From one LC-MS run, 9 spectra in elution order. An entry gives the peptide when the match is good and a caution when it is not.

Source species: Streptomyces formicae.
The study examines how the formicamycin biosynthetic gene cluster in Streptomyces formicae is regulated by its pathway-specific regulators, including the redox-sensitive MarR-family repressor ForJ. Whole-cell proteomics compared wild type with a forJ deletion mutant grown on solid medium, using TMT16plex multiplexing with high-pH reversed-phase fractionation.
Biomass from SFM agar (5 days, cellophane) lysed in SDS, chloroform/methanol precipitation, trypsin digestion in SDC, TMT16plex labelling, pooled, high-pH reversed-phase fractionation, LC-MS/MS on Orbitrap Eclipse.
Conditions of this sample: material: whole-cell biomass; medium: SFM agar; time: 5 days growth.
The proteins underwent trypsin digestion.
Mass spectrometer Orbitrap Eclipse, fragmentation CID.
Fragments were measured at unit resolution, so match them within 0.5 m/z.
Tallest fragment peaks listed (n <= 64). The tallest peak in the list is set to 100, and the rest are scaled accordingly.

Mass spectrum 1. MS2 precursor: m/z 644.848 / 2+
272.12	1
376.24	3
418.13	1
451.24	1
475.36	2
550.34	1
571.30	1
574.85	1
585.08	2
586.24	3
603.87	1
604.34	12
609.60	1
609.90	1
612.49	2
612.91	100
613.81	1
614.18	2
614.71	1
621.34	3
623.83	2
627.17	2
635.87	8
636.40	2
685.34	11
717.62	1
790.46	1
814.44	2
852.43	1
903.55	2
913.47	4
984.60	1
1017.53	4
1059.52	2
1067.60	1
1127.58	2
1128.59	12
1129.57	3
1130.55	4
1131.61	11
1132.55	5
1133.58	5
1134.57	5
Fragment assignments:
376.24: b1
586.24: b3-18
604.34: b3
635.87: p-18^2+
685.34: y5
913.47: y7
ID: [+304.2071]-ALDIYM[+15.9949]SR
Confidence: high
Chemical formula: C50[13C]7H94N12[15N]2O17S
Bonds covered: 2 of 7
Organism: Streptomyces formicae
Residues whose order the peaks leave open: L2-D3, I4-R8

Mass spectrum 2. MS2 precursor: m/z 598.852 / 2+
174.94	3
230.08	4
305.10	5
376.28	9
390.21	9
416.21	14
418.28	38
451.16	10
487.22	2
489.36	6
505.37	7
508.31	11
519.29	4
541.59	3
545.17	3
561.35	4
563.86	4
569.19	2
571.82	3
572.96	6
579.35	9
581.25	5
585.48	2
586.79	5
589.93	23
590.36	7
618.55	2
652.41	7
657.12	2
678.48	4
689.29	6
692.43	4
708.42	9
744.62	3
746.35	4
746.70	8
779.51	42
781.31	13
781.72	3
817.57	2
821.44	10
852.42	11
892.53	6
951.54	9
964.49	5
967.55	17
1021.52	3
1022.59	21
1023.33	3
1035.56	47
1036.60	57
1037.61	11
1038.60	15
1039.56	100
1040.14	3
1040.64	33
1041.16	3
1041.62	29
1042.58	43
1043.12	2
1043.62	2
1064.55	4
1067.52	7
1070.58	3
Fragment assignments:
376.28: b1
416.21: y4
489.36: b2
589.93: p-18^2+
652.41: b3
708.42: y6
781.31: b4
821.44: y7
852.42: b5
951.54: b6
1022.59: b7
ID: [+304.2071]-ALYEAVAR
Confidence: high
Chemical formula: C48[13C]7H90N12[15N]2O15
Bonds covered: 7 of 7
Organism: Streptomyces formicae
Residues whose order the peaks leave open: none

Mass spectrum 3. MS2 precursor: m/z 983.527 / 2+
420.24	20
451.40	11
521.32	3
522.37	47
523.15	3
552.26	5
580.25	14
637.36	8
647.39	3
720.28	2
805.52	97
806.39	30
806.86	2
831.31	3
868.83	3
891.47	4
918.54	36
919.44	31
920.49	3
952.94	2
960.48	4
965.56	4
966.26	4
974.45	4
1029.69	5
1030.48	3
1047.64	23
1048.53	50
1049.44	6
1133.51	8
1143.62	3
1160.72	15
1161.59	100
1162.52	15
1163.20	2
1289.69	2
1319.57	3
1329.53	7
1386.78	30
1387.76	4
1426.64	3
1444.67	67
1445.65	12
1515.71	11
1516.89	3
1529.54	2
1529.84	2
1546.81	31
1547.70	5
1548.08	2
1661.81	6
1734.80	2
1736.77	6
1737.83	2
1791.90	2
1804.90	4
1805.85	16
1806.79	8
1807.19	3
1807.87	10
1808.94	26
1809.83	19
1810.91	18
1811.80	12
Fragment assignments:
420.24: b1
451.40: y1
522.37: y2
552.26: a2
580.25: b2
637.36: y3
805.52: y5
806.39: b4
891.47: a5
918.54: y6
974.45: p-18^2+
1029.69: y7-18
1047.64: y7
1048.53: b6
1049.44: b6 13C
1133.51: a7
1160.72: y8
1161.59: b7
1162.52: b7 13C
1289.69: y9
1329.53: b9
1386.78: y10
1387.76: y10 13C
1426.64: b10-18
1444.67: b10
1445.65: b10 13C
1515.71: b11
1516.89: b11 13C
1529.84: y11-17
1546.81: y11
1547.70: y11 13C
ID: [+304.2071]-DC[+57.0215]PEIELPADAK[+304.2071]
Confidence: very high
Chemical formula: C73[13C]14H142N16[15N]4O28S
Bonds covered: 10 of 11
Organism: Streptomyces formicae
Residues whose order the peaks leave open: P8-A9

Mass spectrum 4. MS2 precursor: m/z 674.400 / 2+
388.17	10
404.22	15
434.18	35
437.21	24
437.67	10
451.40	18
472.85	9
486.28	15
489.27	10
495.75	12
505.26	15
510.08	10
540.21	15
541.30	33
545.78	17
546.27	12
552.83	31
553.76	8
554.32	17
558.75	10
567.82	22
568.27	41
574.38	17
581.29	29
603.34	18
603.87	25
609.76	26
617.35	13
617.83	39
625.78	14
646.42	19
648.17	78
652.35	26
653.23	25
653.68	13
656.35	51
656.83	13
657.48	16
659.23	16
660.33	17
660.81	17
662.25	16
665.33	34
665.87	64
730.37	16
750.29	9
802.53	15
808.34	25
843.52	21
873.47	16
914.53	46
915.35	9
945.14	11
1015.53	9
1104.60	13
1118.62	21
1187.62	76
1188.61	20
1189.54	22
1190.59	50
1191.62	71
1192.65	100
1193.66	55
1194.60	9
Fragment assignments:
404.22: y4
434.18: b1
505.26: b2
546.27: y6
659.23: y7
665.33: p-18^2+
730.37: y8
802.53: b5
843.52: y9
873.47: b6
914.53: y10
915.35: y10 13C
1015.53: b8
ID: [+304.2071]-EALALAAATGR
Confidence: high
Chemical formula: C52[13C]7H103N15[15N]2O18
Bonds covered: 8 of 10
Organism: Streptomyces formicae
Residues whose order the peaks leave open: T9-R11

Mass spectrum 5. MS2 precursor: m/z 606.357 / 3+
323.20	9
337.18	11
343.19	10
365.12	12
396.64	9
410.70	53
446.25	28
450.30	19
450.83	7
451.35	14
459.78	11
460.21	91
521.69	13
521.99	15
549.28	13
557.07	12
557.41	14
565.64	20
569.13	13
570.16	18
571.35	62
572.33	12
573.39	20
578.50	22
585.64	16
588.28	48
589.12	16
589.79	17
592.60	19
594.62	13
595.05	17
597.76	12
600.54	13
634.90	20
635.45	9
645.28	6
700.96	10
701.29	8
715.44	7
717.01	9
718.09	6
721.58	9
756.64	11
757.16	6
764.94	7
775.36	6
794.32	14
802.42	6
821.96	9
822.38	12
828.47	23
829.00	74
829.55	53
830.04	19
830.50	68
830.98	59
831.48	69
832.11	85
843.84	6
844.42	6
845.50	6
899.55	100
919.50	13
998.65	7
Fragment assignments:
450.30: y8^2+
460.21: b7^2+
600.54: p-18^3+
721.58: y14^2+
821.96: b14^2+
899.55: y8
998.65: y9
ID: [+304.2071]-ADLGASVGIDRAVLR
Confidence: high
Chemical formula: C72[13C]7H138N22[15N]2O24
Bonds covered: 4 of 14
Organism: Streptomyces formicae
Residues whose order the peaks leave open: D2-S6, G8-L14

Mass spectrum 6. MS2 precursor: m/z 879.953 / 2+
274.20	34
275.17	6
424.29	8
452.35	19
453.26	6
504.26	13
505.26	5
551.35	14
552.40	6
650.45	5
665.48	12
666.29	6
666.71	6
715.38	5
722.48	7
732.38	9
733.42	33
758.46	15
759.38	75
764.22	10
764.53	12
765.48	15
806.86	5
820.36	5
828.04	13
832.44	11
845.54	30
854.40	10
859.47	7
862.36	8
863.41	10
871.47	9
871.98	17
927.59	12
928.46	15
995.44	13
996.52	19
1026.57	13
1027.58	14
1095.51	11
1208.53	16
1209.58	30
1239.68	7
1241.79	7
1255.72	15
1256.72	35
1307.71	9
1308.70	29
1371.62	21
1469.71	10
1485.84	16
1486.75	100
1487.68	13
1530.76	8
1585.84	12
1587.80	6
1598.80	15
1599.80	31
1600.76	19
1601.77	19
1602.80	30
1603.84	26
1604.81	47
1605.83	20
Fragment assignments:
274.20: y2
424.29: a1
452.35: b1
453.26: b1 13C
504.26: y4
505.26: y4 13C
551.35: b2
552.40: b2 13C
665.48: b3
666.29: b3 13C
715.38: y6-18
733.42: y6
764.53: b4
832.44: y7
927.59: b5
995.44: y8
1026.57: b6
1208.53: y10
1255.72: b8
1307.71: y11
1485.84: b10
ID: [+304.2071]-FVNVYVNDDDVR
Confidence: very high
Chemical formula: C72[13C]7H120N18[15N]2O25
Bonds covered: 8 of 11
Residues whose order the peaks leave open: N7-D8, V11-R12

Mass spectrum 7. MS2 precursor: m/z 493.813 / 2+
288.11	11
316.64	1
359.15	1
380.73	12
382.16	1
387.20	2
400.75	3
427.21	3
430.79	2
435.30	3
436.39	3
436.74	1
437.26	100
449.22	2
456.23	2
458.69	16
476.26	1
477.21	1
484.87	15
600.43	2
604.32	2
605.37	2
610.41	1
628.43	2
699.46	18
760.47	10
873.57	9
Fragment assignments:
288.11: y3
484.87: p-18^2+
699.46: b4
ID: [+304.2071]-LPIAPTA
Confidence: moderate
Other contenders: [+304.2071]-LPLAPTA - very low

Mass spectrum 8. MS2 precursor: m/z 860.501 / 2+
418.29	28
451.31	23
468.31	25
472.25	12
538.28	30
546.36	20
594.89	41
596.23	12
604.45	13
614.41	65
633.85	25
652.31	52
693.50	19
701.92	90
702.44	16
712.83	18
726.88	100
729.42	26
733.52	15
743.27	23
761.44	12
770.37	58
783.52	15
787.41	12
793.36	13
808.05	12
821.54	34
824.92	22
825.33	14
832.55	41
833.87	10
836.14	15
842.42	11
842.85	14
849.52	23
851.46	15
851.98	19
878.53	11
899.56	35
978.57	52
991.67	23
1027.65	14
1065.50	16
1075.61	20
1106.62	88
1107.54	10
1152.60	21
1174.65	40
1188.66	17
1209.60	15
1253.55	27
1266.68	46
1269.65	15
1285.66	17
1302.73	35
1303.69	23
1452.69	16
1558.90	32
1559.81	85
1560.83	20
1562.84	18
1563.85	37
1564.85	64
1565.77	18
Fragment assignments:
418.29: b1
451.31: y1
546.36: b2
614.41: y2
652.31: y8^2+
693.50: b3
729.42: y3
821.54: b4
842.42: y4
851.46: p-18^2+
878.53: b5
899.56: y5
991.67: b6
1027.65: y6
1106.62: b7
1107.54: b7 13C
1174.65: y7
1269.65: b8
1285.66: y8-17
1302.73: y8
1303.69: y8 13C
ID: [+304.2071]-IQFQGLDYK[+304.2071]
Confidence: very high
Chemical formula: C68[13C]14H128N14[15N]4O21
Bonds covered: 8 of 8
Organism: Streptomyces formicae
Residues whose order the peaks leave open: none

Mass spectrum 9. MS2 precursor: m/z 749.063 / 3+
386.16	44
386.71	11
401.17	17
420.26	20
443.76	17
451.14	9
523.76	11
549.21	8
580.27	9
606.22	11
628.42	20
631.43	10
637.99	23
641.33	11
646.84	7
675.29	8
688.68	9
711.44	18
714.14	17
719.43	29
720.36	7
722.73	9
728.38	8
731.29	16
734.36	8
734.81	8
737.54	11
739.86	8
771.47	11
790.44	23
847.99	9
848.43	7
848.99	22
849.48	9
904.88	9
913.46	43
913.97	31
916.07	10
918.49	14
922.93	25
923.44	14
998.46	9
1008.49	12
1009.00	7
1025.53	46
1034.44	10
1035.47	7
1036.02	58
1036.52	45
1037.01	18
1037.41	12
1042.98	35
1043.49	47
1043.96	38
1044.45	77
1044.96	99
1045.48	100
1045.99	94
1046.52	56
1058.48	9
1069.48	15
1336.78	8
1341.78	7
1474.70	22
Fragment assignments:
386.16: y6^2+
401.17: y3
420.26: b1
443.76: y7^2+
549.21: b2
580.27: b8^2+
606.22: b3
641.33: y5-17
719.43: b4
720.36: b4 13C
728.38: y12^2+
771.47: y6
790.44: b5
848.99: y15^2+
913.46: y16^2+
918.49: b6
922.93: b14^2+
998.46: y8-17
1036.02: b16^2+
1069.48: y9-17
1341.78: b10-18
1474.70: b11
ID: [+304.2071]-DEGLAQQLAEDLTRPER
Confidence: very high
Chemical formula: C88[13C]7H158N26[15N]2O34
Bonds covered: 11 of 16
Organism: Streptomyces formicae
Residues whose order the peaks leave open: Q7-L8, A9-E10, L12-R14, P15-E16